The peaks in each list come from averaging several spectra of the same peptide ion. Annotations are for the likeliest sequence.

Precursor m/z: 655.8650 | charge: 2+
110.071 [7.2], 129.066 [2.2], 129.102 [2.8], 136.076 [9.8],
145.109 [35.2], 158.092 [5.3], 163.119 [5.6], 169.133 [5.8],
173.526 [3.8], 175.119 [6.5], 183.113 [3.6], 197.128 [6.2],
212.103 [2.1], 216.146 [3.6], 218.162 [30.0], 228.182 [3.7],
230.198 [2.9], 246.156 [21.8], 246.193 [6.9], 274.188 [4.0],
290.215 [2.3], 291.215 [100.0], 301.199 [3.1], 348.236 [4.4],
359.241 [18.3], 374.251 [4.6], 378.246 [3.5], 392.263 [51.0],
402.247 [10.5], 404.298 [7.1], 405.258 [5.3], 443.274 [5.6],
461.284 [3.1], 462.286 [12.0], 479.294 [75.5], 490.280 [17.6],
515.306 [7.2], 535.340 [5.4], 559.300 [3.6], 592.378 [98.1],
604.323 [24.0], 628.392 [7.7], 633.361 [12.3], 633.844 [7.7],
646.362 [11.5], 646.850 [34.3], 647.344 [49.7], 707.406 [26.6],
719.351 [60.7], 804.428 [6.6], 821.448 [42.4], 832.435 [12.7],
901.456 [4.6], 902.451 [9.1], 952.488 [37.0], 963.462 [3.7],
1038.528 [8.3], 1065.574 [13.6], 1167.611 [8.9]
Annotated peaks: 291.215 is y(1) +K[+144.1021], 392.263 is y(2) +T, 479.294 is y(3) +S, 592.378 is y(4) +L, 707.406 is y(5) +D, 821.448 is y(6) +N, 952.488 is y(7) +M, 1065.574 is y(8) +I, 246.156 is b(1) +[+144.1021]-T, 359.241 is b(2) +I, 490.280 is b(3) +M, 604.323 is b(4) +N, 719.351 is b(5) +D, 832.435 is b(6) +L, 274.188 is y(1)-NH3, 374.251 is y(2)-H2O, 461.284 is y(3)-H2O, 804.428 is y(6)-NH3, 901.456 is b(7)-H2O, 218.162 is a(1), 462.286 is a(3), 145.109 is whole tag
Leading candidate: [+144.1021]-TIMNDLSTK[+144.1021]
Estimated confidence: confident
Molecular formula: C50[13C]6H99N13[15N]2O18S

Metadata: The origin of the sample is Plasmodium falciparum. Spectra were acquired by HCD fragmentation.